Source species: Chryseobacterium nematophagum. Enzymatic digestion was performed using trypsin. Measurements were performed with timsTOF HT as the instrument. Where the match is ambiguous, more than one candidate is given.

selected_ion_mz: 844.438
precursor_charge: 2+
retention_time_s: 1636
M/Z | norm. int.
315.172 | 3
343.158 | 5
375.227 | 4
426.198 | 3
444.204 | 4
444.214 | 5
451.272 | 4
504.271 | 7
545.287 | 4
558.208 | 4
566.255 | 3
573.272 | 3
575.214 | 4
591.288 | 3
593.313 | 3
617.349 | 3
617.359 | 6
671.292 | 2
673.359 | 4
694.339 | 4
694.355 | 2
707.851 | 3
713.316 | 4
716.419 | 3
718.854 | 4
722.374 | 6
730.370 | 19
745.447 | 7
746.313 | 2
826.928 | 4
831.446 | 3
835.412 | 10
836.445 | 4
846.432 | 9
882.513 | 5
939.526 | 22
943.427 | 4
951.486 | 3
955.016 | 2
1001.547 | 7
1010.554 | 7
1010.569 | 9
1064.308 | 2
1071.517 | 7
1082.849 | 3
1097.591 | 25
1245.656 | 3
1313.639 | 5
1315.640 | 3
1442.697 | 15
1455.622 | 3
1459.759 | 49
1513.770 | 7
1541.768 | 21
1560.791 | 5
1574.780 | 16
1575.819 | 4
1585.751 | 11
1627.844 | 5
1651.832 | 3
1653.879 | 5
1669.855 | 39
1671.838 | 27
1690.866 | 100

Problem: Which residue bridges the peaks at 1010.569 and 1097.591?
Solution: A difference of 87.022 is observed; it matches serine (S), residue mass 87.032.

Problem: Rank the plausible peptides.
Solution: IDNTFSAGHKIEEVK - very strong, 99%

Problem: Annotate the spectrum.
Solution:
y3	375.227
y4	504.271
y5	617.349
y6	745.447
y7	882.513
y8	939.526
y9	1010.569
y10	1097.591
y12++	673.359
y13	1459.759
y13++	730.370
y14	1574.780
b3	343.158
b4	444.204
b5	591.288
b9	943.427
b10	1071.517
b12	1313.639
b13	1442.697
b14	1541.768
b4-H2O	426.198
b5-H2O	573.272
a3	315.172
a14	1513.770

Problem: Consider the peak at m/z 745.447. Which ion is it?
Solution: mz=745.447; ion=y6; description=the last 6 residues (KIEEVK), charge 1+

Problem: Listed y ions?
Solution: y3, y4, y5, y6, y7, y8, y9, y10, y12, y13 and y14.